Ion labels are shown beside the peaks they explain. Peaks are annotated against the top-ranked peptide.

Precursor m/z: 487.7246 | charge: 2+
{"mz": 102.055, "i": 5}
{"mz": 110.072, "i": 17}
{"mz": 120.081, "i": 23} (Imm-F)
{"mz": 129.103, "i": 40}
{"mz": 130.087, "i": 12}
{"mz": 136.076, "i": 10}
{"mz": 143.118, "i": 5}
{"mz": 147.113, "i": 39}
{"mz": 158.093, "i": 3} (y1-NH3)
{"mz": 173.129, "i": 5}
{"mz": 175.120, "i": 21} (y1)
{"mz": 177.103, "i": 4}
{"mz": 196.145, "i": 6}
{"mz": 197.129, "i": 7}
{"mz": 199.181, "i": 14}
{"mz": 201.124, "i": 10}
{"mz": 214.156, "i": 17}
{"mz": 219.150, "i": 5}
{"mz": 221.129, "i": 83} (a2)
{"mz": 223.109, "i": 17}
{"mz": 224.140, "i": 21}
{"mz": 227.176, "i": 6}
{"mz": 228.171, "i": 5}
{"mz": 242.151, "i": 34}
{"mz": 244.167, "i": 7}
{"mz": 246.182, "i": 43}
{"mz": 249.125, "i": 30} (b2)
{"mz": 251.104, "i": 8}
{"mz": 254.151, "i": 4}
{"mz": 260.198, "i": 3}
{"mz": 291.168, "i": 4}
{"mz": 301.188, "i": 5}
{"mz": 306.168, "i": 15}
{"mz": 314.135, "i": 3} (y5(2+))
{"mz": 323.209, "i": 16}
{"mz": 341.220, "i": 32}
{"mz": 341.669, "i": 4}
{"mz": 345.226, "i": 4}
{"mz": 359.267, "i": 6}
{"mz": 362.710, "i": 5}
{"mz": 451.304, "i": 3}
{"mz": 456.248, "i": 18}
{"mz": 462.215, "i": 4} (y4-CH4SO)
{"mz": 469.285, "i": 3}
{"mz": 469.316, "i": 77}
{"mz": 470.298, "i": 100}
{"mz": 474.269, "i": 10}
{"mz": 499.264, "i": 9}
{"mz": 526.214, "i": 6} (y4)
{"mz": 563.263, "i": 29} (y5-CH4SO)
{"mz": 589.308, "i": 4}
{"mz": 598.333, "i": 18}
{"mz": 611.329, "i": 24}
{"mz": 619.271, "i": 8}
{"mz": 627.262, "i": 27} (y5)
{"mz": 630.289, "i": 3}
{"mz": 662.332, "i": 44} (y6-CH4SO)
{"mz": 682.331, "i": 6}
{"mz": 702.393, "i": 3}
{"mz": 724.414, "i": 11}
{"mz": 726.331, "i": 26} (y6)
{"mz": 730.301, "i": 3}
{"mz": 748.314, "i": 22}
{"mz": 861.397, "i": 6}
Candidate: TFVTM(ox)M(ox)GR
Match confidence: 99%
Mods: oxidation on M5 and oxidation on M6; Chemical formula: C40H67N11O13S2; Precursor mass error: -1.5 ppm; Explained intensity: 28%; Bonds covered: 4 of 7; Neutral mass: 973.435 Da; Order taken from the database: T1-F2, M5-G7

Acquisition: The proteins underwent trypsin digestion. Precursors were fragmented using HCD; instrument: Orbitrap Fusion.